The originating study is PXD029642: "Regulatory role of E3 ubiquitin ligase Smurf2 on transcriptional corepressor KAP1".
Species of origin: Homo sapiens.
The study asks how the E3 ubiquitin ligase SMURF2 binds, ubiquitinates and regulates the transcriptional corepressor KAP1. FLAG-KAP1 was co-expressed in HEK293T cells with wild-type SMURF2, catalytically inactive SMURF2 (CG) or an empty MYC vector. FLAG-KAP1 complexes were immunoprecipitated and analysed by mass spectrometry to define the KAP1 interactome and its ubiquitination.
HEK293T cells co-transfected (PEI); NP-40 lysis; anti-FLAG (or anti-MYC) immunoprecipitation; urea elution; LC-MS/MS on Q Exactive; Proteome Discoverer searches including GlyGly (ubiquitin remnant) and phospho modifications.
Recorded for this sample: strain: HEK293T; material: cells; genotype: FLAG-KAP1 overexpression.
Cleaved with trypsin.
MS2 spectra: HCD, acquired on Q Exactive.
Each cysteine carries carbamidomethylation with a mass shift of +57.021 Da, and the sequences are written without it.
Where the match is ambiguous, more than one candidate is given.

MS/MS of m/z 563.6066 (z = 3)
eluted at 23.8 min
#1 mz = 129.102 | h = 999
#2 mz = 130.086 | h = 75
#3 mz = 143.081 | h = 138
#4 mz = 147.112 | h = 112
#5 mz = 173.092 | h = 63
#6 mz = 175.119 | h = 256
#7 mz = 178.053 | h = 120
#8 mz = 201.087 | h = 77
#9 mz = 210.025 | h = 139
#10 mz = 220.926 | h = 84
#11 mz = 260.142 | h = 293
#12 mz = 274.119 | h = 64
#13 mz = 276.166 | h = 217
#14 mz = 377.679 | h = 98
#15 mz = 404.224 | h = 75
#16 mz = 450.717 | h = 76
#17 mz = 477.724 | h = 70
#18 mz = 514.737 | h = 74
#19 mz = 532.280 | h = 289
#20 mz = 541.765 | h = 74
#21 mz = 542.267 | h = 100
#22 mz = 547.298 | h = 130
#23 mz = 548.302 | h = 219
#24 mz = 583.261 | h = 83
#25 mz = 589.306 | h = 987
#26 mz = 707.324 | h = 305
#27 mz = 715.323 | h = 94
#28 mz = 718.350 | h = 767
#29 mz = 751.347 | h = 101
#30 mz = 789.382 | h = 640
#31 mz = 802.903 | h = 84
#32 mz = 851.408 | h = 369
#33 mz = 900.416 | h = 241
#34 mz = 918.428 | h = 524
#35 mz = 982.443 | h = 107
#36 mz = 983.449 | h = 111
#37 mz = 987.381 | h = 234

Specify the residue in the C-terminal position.
Arginine, R.

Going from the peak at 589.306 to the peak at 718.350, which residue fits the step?
A gap of 129.044 fits glutamate (E), residue mass 129.043.

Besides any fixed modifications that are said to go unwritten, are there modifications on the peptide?
Negative.

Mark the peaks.
y1 (175.119) | y2 (276.166) | y3 (404.224) | y4 (532.280) | y5 (589.306) | y6 (718.350) | y7 (789.382) | y8 (918.428) | b2 (260.142) | b8 (900.416) | b8^2 (450.717) | b13^2 (707.324) | y9-H2O^2 (514.737) | b7-NH3^2 (377.679) | b9-NH3^2 (477.724) | internal EA-CO (173.092) | internal EA (201.087)

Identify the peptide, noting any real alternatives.
MKTPNAQEAEGQQTR
Assignment confidence: 99%
Not ruled out: none found